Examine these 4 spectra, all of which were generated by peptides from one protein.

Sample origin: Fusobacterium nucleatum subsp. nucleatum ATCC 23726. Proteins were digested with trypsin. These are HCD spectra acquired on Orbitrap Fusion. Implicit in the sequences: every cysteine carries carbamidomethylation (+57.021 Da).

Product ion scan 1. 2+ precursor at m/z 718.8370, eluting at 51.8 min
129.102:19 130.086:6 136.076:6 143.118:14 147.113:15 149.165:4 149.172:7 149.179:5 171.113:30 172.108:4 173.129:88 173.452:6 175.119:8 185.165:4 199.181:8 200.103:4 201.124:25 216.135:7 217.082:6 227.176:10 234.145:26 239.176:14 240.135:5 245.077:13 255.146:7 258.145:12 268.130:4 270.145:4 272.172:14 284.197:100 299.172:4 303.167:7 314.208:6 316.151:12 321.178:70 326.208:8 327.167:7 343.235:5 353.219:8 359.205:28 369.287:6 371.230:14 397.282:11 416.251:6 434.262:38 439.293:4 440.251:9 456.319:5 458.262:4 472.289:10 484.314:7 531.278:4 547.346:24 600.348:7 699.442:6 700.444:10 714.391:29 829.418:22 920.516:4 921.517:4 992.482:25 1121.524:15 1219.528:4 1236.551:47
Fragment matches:
- 175.119: y1 +R
- 272.172: y2 +P
- 359.205: y3 +S
- 472.289: y4 +I
- 600.348: y5 +Q
- 714.391: y6 +N
- 829.418: y7 +D
- 992.482: y8 +Y
- 1121.524: y9 +E
- 1236.551: y10 +D
- 201.124: b2 +TV
- 316.151: b3 +D
- 255.146: y2-17
- 1219.528: y10-17
- 173.129: a2
- 136.076: immonium Y
Top hit: TVDEYDNQISPR
Estimated probability: 99%
Alternatives: nothing close

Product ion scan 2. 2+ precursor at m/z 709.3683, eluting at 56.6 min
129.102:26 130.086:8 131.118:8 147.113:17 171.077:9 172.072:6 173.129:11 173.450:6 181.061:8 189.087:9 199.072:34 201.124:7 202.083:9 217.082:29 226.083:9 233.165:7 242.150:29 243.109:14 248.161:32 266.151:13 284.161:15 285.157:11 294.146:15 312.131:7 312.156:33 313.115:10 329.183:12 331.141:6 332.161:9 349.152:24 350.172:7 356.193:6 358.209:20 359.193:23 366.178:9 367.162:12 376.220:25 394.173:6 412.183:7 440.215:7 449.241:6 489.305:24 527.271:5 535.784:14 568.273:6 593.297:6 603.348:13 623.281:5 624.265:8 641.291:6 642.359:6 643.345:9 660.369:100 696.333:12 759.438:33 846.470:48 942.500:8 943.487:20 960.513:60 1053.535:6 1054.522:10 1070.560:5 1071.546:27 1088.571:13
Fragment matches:
- 147.113: y1 +K
- 248.161: y2 +T
- 376.220: y3 +Q
- 489.305: y4 +L
- 603.348: y5 +N
- 660.369: y6 +G
- 759.438: y7 +V
- 846.470: y8 +S
- 960.513: y9 +N
- 1088.571: y10 +Q
- 217.082: b2 +ES
- 129.102: y1-18
- 130.086: y1-17
- 358.209: y3-18
- 359.193: y3-17
- 642.359: y6-18
- 643.345: y6-17
- 942.500: y9-18
- 943.487: y9-17
- 1070.560: y10-18
- 1071.546: y10-17
- 535.784: y10-18(2+)
- 199.072: b2-18
- 312.156: b3-18
- 440.215: b4-18
- 641.291: b6-18
- 189.087: a2
- 172.072: int(GN)
- 173.129: int(SI-28)
- 201.124: int(SI)
- 202.083: int(NS)
- 242.150: int(IQ)
- 243.109: int(QN)
- 285.157: int(GNL)
- 329.183: int(SIQ)
- 356.193: int(IQN)
Top hit: ESIQNSVGNLQTK
Estimated probability: 99%
Alternatives: nothing close

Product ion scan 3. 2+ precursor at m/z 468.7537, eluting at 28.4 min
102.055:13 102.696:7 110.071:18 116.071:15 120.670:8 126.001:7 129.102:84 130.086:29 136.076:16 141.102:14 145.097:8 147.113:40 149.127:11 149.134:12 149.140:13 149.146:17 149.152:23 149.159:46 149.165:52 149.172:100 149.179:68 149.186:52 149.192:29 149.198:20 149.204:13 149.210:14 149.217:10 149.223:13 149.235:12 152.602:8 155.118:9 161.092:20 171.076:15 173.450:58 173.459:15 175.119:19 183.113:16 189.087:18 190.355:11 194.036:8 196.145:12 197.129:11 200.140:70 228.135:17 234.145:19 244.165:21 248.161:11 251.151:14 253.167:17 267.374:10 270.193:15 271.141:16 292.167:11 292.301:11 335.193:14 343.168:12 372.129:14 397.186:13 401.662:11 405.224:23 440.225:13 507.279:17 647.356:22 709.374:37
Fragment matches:
- 147.113: y1 +K
- 234.145: y2 +S
- 335.193: y3 +T
- 507.279: y5 +TA
- 709.374: y7 +TT
- 228.135: b2 +NI
- 129.102: y1-18
- 130.086: y1-17
- 200.140: a2
Top hit: NITTTATSK
Estimated probability: 98%
Alternatives: nothing close

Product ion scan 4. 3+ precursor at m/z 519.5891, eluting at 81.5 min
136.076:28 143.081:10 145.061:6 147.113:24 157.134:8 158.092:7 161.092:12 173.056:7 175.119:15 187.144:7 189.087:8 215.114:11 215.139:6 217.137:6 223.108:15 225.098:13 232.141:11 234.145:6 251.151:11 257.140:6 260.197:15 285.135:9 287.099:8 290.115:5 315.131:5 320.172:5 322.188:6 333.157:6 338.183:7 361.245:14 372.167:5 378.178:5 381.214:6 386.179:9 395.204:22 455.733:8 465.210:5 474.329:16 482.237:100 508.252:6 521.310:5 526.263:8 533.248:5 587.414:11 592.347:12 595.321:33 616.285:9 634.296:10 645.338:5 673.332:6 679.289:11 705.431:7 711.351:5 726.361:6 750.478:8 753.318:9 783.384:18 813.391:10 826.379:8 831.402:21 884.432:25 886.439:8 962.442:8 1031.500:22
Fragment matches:
- 175.119: y1 +R
- 232.141: y2 +G
- 395.204: y3 +Y
- 482.237: y4 +S
- 595.321: y5 +I
- 726.361: y6 +M
- 783.384: y7 +G
- 884.432: y8 +T
- 1031.500: y9 +F
- 189.087: b2 +ST
- 526.263: b5 +LSH
- 673.332: b6 +F
- 831.402: b8 +TG
- 962.442: b9 +M
- 158.092: y1-17
- 215.114: y2-17
- 378.178: y3-17
- 465.210: y4-17
- 508.252: b5-18
- 813.391: b8-18
- 161.092: a2
- 645.338: a6
- 187.144: int(TL-28)
- 215.139: int(TL)
- 225.098: int(SH)
- 257.140: int(HF-28)
- 285.135: int(HF)
- 320.172: int(LSH-18)
- 338.183: int(LSH)
- 372.167: int(SHF)
- 136.076: immonium Y
Top hit: STLSHFTGMISYGR
Estimated probability: 99%
Alternatives: nothing close
Another precursor seems to contribute: DGNYLLTIK (2+), giving y1 147.113, b2 173.056, y2 260.197, b3 287.099, y3 361.245, y4 474.329, y5 587.414, y6 750.478

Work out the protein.
Autotransporter beta-domain protein (HMPREF0397_0697, D5RBW2).